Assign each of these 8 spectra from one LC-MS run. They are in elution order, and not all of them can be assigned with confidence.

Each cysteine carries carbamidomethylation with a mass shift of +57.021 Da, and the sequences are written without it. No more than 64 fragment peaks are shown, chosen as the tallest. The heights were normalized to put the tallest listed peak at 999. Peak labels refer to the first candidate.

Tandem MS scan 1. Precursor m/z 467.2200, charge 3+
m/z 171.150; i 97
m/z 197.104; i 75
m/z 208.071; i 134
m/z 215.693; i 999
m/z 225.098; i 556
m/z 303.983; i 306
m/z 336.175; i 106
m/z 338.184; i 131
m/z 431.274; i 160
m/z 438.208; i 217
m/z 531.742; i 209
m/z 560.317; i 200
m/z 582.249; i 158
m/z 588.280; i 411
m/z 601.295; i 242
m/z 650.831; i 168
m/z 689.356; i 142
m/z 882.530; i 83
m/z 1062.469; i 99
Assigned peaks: y3 +QRK = 431.274; y4 +E = 560.317; y5 +E = 689.356; y8 +DEE = 1062.469; y8^2 = 531.742; y9^2 +L = 588.280; y10^3 +H = 438.208; b2 +SH = 225.098; b3 +L = 338.184; b5 +DE = 582.249; y5-H2O^2 = 336.175; a2 = 197.104
Interpretation: SHLDEEEEQRK
Est. probability: 99%
Precursor mass error: +0.5 ppm | Residues the ladder does not order: D4-E5, Q9-K11

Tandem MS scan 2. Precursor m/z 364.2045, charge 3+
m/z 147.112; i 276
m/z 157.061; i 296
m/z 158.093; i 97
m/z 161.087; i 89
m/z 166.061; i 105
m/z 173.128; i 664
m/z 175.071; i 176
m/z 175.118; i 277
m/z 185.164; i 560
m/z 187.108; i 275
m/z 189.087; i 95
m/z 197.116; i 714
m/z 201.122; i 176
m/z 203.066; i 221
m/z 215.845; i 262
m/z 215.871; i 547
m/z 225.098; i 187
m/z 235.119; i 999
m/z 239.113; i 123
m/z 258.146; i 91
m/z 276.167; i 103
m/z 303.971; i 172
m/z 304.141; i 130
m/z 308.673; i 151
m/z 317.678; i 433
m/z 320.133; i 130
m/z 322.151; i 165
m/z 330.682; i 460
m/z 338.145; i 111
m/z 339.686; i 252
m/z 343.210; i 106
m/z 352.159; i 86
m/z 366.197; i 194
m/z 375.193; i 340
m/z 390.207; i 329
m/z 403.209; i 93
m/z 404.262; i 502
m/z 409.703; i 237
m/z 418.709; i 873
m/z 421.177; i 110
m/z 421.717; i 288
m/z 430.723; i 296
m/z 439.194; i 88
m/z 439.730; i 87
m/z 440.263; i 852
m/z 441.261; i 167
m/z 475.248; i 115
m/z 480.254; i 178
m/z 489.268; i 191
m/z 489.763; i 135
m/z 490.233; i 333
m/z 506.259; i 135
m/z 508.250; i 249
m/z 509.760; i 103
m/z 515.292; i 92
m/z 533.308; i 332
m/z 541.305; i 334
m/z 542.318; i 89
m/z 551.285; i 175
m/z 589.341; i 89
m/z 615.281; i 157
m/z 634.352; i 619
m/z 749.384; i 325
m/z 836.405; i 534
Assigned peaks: y1 +R = 175.118; y3 +PA = 343.210; y4 +P = 440.263; y5 +T = 541.305; y6^2 +H = 339.686; y8^2 +EA = 439.730; y9^2 +V = 489.268; y1-NH3 = 158.093; y6-H2O^2 = 330.682; y7-H2O^2 = 366.197; y8-H2O^2 = 430.723; y9-H2O^2 = 480.254; a2 = 185.164; int(EAH-H2O) = 320.133; int(EAH) = 338.145; int(EAHT) = 439.194
Interpretation: LVEAHTPPAR
Est. probability: 99%
Precursor mass error: -1.3 ppm | Organism: Bos taurus | Residues the ladder does not order: E3-A4, P8-A9

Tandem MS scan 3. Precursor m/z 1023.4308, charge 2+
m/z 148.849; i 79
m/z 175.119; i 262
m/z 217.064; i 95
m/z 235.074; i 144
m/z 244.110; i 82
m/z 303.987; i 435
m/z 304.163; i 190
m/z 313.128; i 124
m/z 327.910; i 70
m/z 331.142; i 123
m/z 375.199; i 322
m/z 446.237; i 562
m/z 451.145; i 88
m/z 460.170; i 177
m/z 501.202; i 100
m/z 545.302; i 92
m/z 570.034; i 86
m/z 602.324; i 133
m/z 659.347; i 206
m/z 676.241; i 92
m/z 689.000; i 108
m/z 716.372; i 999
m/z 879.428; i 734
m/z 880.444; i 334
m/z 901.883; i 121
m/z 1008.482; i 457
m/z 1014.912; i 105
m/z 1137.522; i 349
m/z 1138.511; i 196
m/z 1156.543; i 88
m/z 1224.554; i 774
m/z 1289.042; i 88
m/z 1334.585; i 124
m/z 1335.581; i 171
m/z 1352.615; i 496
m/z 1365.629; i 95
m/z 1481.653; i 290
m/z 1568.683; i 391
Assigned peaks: y1 +R = 175.119; y2 +E = 304.163; y3 +A = 375.199; y4 +A = 446.237; y5 +V = 545.302; y6 +G = 602.324; y7 +G = 659.347; y8 +G = 716.372; y9 +Y = 879.428; y10 +E = 1008.482; y11 +E = 1137.522; y12 +S = 1224.554; y13 +Q = 1352.615; y14 +E = 1481.653; y15 +S = 1568.683; y17^2 +SM(ox) = 901.883; b2 +GW = 244.110; b3 +S = 331.142; y13-H2O = 1334.585; y13-NH3 = 1335.581; b3-H2O = 313.128; b4-H2O = 460.170; b6-H2O = 676.241; precursor-NH3^2 = 1014.912; int(SM(ox)-H2O) = 217.064; int(SM(ox)) = 235.074
Interpretation: GWSM(ox)SEQSEEYGGGVAAER
Est. probability: 99%
Precursor mass error: +1.9 ppm | Organism: Bos taurus | Residues the ladder does not order: G1-W2

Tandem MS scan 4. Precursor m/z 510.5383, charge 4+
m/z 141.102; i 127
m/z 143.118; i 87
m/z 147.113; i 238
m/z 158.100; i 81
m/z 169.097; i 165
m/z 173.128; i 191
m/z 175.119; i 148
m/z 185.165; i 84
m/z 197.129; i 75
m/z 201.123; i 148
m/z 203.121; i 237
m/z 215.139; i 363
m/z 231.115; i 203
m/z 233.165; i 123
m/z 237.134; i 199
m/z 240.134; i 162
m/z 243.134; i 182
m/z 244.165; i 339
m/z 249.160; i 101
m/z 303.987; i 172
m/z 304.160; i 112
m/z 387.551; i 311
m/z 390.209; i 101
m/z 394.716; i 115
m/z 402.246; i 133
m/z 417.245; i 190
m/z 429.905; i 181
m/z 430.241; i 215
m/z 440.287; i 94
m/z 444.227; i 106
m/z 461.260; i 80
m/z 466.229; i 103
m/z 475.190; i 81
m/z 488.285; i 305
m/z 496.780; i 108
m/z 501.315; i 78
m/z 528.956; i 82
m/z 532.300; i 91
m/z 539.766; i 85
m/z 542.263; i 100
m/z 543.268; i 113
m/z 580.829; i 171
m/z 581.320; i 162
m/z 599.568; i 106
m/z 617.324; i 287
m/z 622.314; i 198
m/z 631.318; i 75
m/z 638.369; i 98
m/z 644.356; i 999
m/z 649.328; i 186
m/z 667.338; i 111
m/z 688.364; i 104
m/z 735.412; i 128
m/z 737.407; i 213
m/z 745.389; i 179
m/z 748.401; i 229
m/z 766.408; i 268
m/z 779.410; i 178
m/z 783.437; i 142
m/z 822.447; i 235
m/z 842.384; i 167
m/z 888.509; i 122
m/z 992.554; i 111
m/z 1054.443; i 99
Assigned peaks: y1 +K = 147.113; y2 +P = 244.165; y4 +PV = 440.287; y7 +SAH = 735.412; y8 +S = 822.447; y9^2 +V = 461.260; y10 +A = 992.554; y10^2 = 496.780; y11^2 +A = 532.300; y12^2 +P = 580.829; y12^3 = 387.551; b2 +EI = 243.134; b6 = 667.338; b7 +V = 766.408; b6-H2O = 649.328; b7-H2O = 748.401; a2 = 215.139; int(PAA) = 240.134
Interpretation: EISHSIVLPAAVSSAHPVPK
Est. probability: 99%
Precursor mass error: +1.5 ppm | Organism: Bos taurus | Residues the ladder does not order: E1-I2, S3-I6, S14-H16, P17-V18

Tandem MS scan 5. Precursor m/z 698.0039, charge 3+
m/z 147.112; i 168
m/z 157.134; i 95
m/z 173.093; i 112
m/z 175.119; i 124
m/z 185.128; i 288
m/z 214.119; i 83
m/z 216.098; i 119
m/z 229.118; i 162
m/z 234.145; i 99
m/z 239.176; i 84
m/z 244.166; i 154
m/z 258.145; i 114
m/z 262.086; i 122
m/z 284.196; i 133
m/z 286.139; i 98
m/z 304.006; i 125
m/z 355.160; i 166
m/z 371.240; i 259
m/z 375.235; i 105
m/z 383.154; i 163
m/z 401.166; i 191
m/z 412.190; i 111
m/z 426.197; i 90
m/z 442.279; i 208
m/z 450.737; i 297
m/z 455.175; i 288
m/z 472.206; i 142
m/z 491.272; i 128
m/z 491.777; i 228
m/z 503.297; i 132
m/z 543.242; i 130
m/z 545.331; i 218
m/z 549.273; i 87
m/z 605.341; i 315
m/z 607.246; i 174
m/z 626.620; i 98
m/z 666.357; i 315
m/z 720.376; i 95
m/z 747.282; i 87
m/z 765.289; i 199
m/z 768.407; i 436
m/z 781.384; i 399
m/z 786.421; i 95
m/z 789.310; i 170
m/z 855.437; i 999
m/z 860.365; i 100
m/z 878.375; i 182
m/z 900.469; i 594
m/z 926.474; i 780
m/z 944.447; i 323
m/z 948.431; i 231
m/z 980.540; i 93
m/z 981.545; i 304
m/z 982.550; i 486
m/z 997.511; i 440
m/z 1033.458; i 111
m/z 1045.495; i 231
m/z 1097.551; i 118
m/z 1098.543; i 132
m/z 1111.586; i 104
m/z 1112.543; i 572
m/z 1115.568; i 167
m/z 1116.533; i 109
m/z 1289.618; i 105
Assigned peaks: y1 +K = 147.112; y2 +S = 234.145; y5 +PTL = 545.331; y8 +PEE = 900.469; y8^2 = 450.737; y10 +NT = 1115.568; b2 +TC = 262.086; b7 = 765.289; b8 +L = 878.375; y10-H2O = 1097.551; y10-NH3 = 1098.543; y10-H2O^2 = 549.273; b7-H2O = 747.282; b8-H2O = 860.365
Interpretation: TCEM(ox)GGLLVNTPEEPTLSK
Est. probability: 90%
Precursor mass error: +1.7 ppm | Organism: Bos taurus | Residues the ladder does not order: T1-C2, E3-L7, N10-T11, P12-E14, P15-L17

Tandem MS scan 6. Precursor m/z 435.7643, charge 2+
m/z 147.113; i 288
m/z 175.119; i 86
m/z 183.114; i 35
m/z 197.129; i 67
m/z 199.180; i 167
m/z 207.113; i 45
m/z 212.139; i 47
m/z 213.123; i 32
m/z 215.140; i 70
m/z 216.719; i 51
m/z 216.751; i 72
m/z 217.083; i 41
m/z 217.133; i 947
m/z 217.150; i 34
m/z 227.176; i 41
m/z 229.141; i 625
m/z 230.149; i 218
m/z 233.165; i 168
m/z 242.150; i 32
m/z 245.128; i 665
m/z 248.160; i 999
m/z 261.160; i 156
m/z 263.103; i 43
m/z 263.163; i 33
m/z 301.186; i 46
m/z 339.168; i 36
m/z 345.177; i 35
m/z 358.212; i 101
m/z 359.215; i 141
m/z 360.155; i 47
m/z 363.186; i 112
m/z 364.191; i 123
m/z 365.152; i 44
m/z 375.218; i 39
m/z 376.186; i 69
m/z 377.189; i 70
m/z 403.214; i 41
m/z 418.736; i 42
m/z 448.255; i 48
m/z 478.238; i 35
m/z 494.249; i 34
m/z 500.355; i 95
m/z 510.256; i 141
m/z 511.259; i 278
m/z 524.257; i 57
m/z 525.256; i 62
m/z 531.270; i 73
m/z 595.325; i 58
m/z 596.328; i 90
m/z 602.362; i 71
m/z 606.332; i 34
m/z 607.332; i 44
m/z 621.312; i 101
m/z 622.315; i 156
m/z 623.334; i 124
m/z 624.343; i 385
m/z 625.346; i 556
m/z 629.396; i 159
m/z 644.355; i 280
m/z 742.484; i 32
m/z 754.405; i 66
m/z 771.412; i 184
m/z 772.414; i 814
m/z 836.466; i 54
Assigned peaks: y1 +R = 175.119; y3 +MP = 403.214; y4 +Q = 531.270; y5 +L = 644.355; b2 +LI = 227.176; a2 = 199.180
Interpretation: LILQMPR
Est. probability: 90%
Precursor mass error: -1.9 ppm | Residues the ladder does not order: M5-P6

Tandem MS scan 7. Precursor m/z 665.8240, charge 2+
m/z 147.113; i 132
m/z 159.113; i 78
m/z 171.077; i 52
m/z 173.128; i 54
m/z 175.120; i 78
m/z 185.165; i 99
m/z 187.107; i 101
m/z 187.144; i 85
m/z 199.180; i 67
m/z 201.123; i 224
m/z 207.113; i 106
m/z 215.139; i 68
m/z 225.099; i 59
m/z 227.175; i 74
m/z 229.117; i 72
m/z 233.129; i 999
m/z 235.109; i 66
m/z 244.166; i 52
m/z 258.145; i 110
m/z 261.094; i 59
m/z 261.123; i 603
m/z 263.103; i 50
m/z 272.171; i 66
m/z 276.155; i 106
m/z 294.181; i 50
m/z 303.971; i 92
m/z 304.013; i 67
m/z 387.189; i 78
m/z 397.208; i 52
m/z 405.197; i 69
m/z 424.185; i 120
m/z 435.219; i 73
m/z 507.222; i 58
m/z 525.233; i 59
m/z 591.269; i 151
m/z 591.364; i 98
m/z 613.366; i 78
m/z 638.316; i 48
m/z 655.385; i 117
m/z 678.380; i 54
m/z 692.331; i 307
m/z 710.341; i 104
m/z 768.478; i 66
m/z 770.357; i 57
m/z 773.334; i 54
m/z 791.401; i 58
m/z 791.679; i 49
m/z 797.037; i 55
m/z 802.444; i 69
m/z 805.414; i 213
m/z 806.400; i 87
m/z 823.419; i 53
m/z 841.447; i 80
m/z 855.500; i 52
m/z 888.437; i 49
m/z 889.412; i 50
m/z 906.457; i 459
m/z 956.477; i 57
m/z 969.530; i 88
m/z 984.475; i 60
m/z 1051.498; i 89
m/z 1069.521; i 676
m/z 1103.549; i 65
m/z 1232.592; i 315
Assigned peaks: y1 +K = 147.113; y2 +E = 276.155; y3 +E = 405.197; y4 +W = 591.269; y5 +T = 692.331; y6 +L = 805.414; y7 +T = 906.457; y8 +Y = 1069.521; y9 +Y = 1232.592; b2 +PY = 261.123; b3 +Y = 424.185; b4 +T = 525.233; b5 +L = 638.316; y2-H2O = 258.145; y3-H2O = 387.189; y7-H2O = 888.437; y8-H2O = 1051.498; b4-H2O = 507.222; a2 = 233.129; int(TL-CO) = 187.144; int(TL) = 215.139
Interpretation: PYYTLTWEEK at M+1
Est. probability: 90%
Residues the ladder does not order: none

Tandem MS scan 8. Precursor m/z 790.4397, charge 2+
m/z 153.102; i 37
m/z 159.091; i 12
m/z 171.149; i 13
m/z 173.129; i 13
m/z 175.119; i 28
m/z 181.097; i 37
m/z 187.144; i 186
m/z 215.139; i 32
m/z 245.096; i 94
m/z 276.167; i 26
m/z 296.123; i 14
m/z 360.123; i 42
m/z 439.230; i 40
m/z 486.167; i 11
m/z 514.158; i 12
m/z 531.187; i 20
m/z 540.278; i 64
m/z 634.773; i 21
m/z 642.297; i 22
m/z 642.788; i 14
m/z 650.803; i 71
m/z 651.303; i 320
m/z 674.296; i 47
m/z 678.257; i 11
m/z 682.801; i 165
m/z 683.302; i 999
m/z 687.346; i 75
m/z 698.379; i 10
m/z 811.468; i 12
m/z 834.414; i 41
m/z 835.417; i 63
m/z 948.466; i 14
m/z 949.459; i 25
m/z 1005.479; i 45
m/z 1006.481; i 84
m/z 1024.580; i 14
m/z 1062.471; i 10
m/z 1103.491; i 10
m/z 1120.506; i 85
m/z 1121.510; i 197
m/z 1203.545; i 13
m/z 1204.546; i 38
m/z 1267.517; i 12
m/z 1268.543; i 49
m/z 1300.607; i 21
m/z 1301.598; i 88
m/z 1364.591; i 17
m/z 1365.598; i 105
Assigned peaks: y6 = 698.379; y7 +L = 811.468; y9 +NV = 1024.580; a2 = 171.149
Interpretation: VVDELNVLHTELAK
Est. probability: 60%
Not ruled out: something unlisted 40%
Probable second peptide in the scan: TIPM(ox)DGNFFTYTR (2+, m/z 789.87): y1 = 175.119; b2 = 215.139; y2 = 276.167; y3 = 439.230; y4 = 540.278; y5 = 687.346; y6 = 834.414; y8 = 1005.479; y9 = 1120.506; y11 = 1364.591

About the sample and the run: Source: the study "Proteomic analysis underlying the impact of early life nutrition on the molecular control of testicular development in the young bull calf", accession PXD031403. The sample is from Bos taurus. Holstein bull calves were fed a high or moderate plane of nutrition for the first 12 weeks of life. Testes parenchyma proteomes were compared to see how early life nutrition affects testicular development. Recorded for this sample: material: testes parenchyma. Peptides were produced with trypsin as the protease. Note that the data were acquired on Q Exactive with HCD fragmentation.